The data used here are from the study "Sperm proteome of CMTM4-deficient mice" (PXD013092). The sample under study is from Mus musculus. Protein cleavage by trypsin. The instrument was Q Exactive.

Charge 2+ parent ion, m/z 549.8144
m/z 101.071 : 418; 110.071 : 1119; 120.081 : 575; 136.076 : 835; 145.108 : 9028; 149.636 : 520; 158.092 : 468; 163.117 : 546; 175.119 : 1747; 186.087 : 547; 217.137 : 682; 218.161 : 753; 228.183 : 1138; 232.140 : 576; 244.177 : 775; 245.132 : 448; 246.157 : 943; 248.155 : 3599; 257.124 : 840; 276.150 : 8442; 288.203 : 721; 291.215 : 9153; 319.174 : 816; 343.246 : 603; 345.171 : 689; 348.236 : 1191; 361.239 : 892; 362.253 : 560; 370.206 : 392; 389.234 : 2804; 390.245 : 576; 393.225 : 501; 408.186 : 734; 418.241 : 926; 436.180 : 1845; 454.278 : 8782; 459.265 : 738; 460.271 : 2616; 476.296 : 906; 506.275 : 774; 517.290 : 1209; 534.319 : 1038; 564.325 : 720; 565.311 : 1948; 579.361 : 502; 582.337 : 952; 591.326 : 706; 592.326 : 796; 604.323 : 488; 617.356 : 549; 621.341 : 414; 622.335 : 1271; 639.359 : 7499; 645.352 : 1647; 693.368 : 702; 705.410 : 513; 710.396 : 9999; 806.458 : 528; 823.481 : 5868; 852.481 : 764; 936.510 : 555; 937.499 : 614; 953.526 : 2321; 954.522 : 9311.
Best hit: (+144.10)-MIAGQYK(+144.10)
Conf.: 99%
Formula: C44[13C]6H83N11[15N]2O12S; Theoretical neutral mass: 1097.6147 Da; Share of listed intensity explained: 67%; Backbone bonds with an ion: 6 of 6; Source protein: Coiled-coil domain-containing protein 63 (Ccdc63, Q8CDV6); Organism: Mus musculus; Order not fixed by the main ion series: none
Fragment annotation: 710.396 y5, 291.215 y1, 145.108 cleaved tag, 454.278 y2, 276.150 b1, 639.359 y4, 823.481 y6, 248.155 a1, 389.234 b2, 460.271 b3, 565.311 y3-NH3, 645.352 b5, 622.335 y4-NH3, 517.290 b4, 582.337 y3, 361.239 a2, 257.124 int AGQ, 136.076 imm. Y, 564.325 y3-H2O, 693.368 y5-NH3, 617.356 a5, 186.087 int GQ, 806.458 y6-NH3, 158.092 int GQ-CO, 101.071 imm. Q, 370.206 int IAGQ